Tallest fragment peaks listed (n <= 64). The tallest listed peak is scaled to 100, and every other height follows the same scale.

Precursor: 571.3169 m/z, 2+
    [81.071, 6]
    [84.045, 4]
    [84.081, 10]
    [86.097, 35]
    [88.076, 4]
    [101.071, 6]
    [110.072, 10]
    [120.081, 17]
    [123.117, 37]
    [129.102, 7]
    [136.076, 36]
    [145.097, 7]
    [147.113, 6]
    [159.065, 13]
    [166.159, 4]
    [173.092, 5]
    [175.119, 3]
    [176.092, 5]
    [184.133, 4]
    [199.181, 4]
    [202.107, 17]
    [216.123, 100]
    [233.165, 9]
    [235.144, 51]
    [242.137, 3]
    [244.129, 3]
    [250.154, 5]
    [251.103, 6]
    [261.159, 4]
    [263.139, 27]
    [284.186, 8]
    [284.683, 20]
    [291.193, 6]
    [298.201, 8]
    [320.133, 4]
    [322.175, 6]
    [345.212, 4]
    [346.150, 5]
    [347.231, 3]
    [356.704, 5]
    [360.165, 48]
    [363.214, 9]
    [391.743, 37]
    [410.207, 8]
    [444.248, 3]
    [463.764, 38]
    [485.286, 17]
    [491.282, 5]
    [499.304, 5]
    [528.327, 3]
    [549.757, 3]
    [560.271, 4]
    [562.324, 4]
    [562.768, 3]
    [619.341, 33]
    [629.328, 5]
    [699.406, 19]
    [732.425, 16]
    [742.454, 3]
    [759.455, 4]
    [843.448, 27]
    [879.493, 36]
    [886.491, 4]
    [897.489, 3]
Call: YVFLGAGSSLK
Conf.: 99%
Competing matches: none
Molecular formula: C54H84N12O15 | Calculated monoisotopic mass: 1140.6179 Da | Precursor error: +1.2 ppm | Explained intensity: 34% | Backbone bonds with an ion: 7 of 10 | Precursor neutral mass: 1140.619 Da | Order taken from the database: Y1-V2, G7-S8, S9-L10
Peak annotations:
84.081 immonium K-NH3
86.097 immonium L/I
120.081 immonium F
129.102 y1-H2O
136.076 immonium Y
147.113 y1
235.144 a2
263.139 b2
347.231 y3
410.207 b3
491.282 y5
562.324 y6
619.341 y7
732.425 y8
879.493 y9

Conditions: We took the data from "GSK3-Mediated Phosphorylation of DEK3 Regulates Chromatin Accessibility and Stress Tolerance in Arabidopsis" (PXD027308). The material is from Arabidopsis thaliana. 10-day-old seedlings formaldehyde cross-linked; nuclei isolated, chromatin sonicated; anti-GFP immunoprecipitation; glycine elution, trypsin digestion; nanoLC (UltiMate 3000, 2 h gradient) on Q Exactive. Sample conditions: material: seedling nuclei; time: 10 days old; genotype: DEK3-GFP wild type; treatment: GFP immunoprecipitation; extract: anti-GFP pull-down of cross-linked nuclear extract. Digestion was done with trypsin. The fragmentation method was HCD, and the measurements were made on Q Exactive.